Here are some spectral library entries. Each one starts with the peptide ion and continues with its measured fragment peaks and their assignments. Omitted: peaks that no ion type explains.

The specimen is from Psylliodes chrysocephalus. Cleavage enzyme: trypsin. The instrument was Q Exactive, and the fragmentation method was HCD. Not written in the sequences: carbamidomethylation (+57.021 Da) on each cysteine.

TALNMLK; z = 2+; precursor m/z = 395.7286
74.061 (40) = a1
84.081 (13) = immonium K-NH3
86.097 (80) = immonium L/I
129.102 (14) = y1-H2O
130.086 (8) = y1-NH3
145.097 (100) = a2
147.113 (20) = y1
173.092 (40) = b2
228.134 (12) = internal LN
260.197 (11) = y2
359.173 (9) = internal LNM
505.277 (23) = y4
618.363 (21) = y5
Match confidence: high

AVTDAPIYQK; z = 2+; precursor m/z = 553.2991
84.045 (9) = immonium Q-NH3
86.097 (45) = immonium L/I
129.102 (12) = y1-H2O
136.075 (11) = immonium Y
143.118 (100) = a2
147.113 (12) = y1
171.113 (64) = b2
183.149 (26) = internal PI-CO
211.144 (24) = internal PI
217.082 (15) = internal TD
244.166 (20) = a3
438.234 (16) = y3
648.372 (30) = y5
719.409 (20) = y6
834.432 (14) = y7
935.481 (29) = y8
Match confidence: very high

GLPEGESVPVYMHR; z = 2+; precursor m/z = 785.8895
136.076 (7) = immonium Y
143.118 (8) = a2
175.119 (11) = y1
199.108 (15) = internal PE-CO
227.103 (28) = internal PE
284.124 (12) = internal PEG
312.177 (5) = y2
413.166 (33) = internal PEGE
443.216 (7) = y3
500.195 (7) = internal PEGES
587.787 (4) = y10++
599.267 (8) = internal PEGESV
606.283 (8) = y4
652.303 (3) = y11++
691.825 (5) = y12-H2O++
700.835 (61) = y12++
802.403 (100) = y6
901.467 (11) = y7
988.503 (23) = y8
1117.548 (7) = y9
1174.565 (26) = y10
1303.605 (8) = y11
1400.652 (7) = y12
Match confidence: very high